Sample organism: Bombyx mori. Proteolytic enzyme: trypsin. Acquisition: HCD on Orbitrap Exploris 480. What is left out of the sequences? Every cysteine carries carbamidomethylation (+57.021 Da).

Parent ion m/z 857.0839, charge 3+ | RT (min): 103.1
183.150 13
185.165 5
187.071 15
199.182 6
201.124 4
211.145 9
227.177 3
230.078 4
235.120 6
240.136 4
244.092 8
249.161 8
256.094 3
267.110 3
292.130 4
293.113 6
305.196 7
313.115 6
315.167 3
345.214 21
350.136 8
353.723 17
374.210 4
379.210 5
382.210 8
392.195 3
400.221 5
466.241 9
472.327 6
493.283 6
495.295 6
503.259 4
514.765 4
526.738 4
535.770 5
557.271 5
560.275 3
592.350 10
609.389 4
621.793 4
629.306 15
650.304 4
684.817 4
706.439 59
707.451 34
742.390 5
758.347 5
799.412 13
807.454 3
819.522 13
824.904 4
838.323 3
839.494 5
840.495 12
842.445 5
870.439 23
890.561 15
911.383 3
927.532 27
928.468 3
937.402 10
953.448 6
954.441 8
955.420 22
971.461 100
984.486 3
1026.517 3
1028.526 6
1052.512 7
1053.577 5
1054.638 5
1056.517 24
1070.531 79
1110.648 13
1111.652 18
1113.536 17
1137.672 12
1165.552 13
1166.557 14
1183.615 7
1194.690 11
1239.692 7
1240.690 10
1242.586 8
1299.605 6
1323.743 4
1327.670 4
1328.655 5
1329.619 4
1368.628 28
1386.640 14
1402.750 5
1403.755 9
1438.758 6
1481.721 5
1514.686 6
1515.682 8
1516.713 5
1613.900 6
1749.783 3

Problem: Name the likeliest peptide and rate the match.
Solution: LIEHVDYWGEGSIVN(deam)GGLYSGFR
Probability correct: 95%
Next best: none in contention

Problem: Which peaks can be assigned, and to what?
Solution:
187.071: int. GE
199.182: a2
201.124: int. SI
227.177: b2
230.078: int. N(deam)GG
244.092: int. GEG
267.110: int. EH
292.130: int. SGF
379.210: y3
466.241: y4
493.283: b4
535.770: y10 2+
557.271: b9 2+
592.350: b5
621.793: b10 2+
629.306: y5
650.304: b11 2+
684.817: b12-H2O 2+
742.390: y6
799.412: y7
842.445: a7
870.439: b7
953.448: y9-H2O
954.441: y9-NH3
971.461: y9
1028.526: a8
1052.512: b19 2+
1056.517: b8
1070.531: y10
1113.536: b9
1183.615: y11
1242.586: b10
1299.605: b11
1327.670: y13
1368.628: b12-H2O
1386.640: b12
1481.721: b13-H2O